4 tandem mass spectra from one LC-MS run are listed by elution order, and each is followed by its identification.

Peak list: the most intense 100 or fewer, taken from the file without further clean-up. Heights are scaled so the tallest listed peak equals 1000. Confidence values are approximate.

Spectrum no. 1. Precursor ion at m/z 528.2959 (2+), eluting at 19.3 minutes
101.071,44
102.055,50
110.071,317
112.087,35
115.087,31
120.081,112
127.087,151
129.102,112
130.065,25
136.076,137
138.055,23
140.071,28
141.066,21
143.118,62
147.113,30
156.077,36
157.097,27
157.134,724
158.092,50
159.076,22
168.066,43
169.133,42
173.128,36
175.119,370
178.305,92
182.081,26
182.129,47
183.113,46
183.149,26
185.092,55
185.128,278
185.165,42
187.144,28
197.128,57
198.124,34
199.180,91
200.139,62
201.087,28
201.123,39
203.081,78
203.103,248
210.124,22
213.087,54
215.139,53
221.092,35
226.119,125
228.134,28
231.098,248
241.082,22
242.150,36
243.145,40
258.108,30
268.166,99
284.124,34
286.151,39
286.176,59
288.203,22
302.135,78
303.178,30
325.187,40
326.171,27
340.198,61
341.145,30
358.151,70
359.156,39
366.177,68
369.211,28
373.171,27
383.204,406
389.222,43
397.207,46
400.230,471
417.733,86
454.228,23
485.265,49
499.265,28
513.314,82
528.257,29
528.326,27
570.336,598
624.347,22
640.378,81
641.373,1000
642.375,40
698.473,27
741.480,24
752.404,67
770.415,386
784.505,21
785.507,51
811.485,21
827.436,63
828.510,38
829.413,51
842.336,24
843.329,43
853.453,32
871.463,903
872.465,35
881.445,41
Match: AITEAGLPQR
Probability correct: 99%
Matched peaks: 101.071 = imm(Q), 102.055 = imm(E), 112.087 = imm(R-NH3), 157.134 = a2, 158.092 = y1-NH3, 175.119 = y1, 185.128 = b2, 187.144 = int. IT-CO, 197.128 = int. IT-H2O, 198.124 = int. PQ-CO, 201.087 = int. EA, 203.103 = int. TE-CO, 213.087 = int. TE-H2O, 215.139 = int. IT, 226.119 = int. PQ, 231.098 = int. TE, 242.150 = int. AGL, 258.108 = int. EAG, 268.166 = b3-H2O, 284.124 = int. TEA-H2O, 286.151 = y2-NH3, 286.176 = b3, 302.135 = int. TEA, 303.178 = y2, 359.156 = int. TEAG, 383.204 = y3-NH3, 397.207 = b4-H2O, 400.230 = y3, 513.314 = y4, 570.336 = y5, 624.347 = y6-NH3, 641.373 = y6, 642.375 = y6 13C, 752.404 = y7-H2O, 770.415 = y7, 853.453 = y8-H2O, 871.463 = y8, 872.465 = y8 13C

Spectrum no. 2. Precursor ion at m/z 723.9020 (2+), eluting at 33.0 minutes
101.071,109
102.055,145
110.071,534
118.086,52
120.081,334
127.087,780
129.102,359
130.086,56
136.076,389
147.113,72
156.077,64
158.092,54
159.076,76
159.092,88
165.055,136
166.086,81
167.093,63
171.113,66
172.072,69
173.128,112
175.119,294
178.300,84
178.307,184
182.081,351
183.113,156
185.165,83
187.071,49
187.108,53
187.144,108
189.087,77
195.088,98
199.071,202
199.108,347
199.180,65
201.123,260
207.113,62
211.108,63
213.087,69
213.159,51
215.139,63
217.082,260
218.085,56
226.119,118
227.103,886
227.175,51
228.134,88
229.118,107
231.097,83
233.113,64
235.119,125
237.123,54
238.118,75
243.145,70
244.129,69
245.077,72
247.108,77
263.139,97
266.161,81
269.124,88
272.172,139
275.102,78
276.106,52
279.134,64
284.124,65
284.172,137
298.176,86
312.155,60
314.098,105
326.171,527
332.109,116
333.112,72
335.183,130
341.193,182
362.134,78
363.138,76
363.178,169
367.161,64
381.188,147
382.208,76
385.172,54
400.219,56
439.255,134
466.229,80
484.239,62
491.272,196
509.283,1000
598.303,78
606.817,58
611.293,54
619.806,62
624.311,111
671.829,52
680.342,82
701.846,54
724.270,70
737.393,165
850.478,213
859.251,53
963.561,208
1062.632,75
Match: GTPEVIILDPAGHK
Probability correct: 99%
Matched peaks: 102.055 = imm(E), 110.071 = imm(H), 129.102 = y1-H2O, 130.086 = y1-NH3, 147.113 = y1, 159.076 = b2, 226.119 = int. PAG, 228.134 = a3, 238.118 = b3-H2O, 266.161 = y2-H2O, 284.124 = int. DPA, 284.172 = y2, 326.171 = int. PEV, 341.193 = y3, 363.178 = int. PAGH, 367.161 = b4-H2O, 385.172 = b4, 439.255 = int. PEVI, 466.229 = b5-H2O, 484.239 = b5, 509.283 = y5, 624.311 = y6, 737.393 = y7, 850.478 = y8, 963.561 = y9, 1062.632 = y10

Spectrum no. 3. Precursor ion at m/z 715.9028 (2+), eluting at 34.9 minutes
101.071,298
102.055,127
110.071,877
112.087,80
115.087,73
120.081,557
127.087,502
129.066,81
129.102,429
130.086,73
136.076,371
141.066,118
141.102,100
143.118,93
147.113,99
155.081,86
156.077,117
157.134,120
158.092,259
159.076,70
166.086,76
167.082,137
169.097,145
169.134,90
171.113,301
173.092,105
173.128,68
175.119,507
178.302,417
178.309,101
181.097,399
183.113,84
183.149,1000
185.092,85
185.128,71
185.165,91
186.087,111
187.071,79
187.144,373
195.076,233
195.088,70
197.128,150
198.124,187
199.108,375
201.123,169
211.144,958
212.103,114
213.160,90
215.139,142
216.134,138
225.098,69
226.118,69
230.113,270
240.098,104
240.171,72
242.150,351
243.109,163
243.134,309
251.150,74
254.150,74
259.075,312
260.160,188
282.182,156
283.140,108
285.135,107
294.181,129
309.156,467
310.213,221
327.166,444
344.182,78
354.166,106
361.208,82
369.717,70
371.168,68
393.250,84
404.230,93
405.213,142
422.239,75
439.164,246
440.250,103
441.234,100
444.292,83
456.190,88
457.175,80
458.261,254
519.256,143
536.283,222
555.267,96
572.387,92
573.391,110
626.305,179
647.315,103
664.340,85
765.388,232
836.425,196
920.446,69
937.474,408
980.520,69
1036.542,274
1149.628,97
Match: LAPLVTATQNQFK
Probability correct: 99%
Matched peaks: 101.071 = imm(Q), 120.081 = imm(F), 129.102 = y1-H2O, 130.086 = y1-NH3, 147.113 = y1, 157.134 = a2, 185.128 = b2, 282.182 = b3, 294.181 = y2, 404.230 = y3-H2O, 405.213 = y3-NH3, 422.239 = y3, 519.256 = y4-NH3, 536.283 = y4, 647.315 = y5-NH3, 664.340 = y5, 765.388 = y6, 836.425 = y7, 920.446 = y8-NH3, 937.474 = y8, 1036.542 = y9, 1149.628 = y10

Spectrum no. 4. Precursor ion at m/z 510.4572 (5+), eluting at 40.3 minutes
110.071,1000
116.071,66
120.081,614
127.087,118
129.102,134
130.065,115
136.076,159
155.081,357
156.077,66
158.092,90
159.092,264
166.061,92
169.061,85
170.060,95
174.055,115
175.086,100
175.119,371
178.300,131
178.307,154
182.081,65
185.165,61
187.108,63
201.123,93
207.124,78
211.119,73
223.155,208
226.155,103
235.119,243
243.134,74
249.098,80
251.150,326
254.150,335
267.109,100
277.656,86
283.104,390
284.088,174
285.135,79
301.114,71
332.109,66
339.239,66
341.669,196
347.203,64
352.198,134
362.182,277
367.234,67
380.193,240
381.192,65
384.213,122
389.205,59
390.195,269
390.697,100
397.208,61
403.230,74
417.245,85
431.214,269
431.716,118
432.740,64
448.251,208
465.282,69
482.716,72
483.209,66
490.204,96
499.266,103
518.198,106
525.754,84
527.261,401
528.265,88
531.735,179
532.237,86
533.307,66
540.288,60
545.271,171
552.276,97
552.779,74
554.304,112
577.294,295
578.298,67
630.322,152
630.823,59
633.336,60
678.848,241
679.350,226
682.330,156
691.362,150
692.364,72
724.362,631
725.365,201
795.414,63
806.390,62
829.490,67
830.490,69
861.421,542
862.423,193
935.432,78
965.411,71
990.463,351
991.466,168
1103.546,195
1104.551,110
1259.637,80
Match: QGDPHGKFDLPPGVLEHFETATR
Probability correct: 99%
Matched peaks: 110.071 = imm(H), 120.081 = imm(F), 127.087 = int. PG-CO, 155.081 = int. PG, 158.092 = a2, 169.061 = b2-NH3, 175.119 = y1, 207.124 = int. PH-CO, 235.119 = int. PH, 243.134 = int. LE, 249.098 = int. EH-H2O, 254.150 = int. PGV, 267.109 = int. EH, 283.104 = b3-H2O, 284.088 = b3-NH3, 285.135 = int. HF, 301.114 = b3, 347.203 = y3, 362.182 = int. LEH-H2O, 367.234 = int. PGVL, 380.193 = int. LEH, 431.214 = y7^2+, 431.716 = y7^2+ 13C, 448.251 = y4, 482.716 = b9-H2O^2+, 483.209 = b9-NH3^2+, 518.198 = b5-NH3, 527.261 = int. LEHF, 528.265 = int. LEHF 13C, 552.276 = y9^2+, 552.779 = y9^2+ 13C, 577.294 = y5, 578.298 = y5 13C, 630.322 = y11^2+, 630.823 = y11^2+ 13C, 633.336 = int. PGVLEH, 678.848 = y12^2+, 679.350 = y12^2+ 13C, 682.330 = int. PHGKFD, 724.362 = y6, 725.365 = y6 13C, 861.421 = y7, 862.423 = y7 13C, 965.411 = b9-NH3, 990.463 = y8, 991.466 = y8 13C, 1103.546 = y9, 1104.551 = y9 13C, 1259.637 = y11

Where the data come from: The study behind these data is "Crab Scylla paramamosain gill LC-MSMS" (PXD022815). The analysed material came from Scylla paramamosain. Peptides were produced with trypsin as the protease. How were the spectra acquired? On Orbitrap Fusion Lumos, using HCD.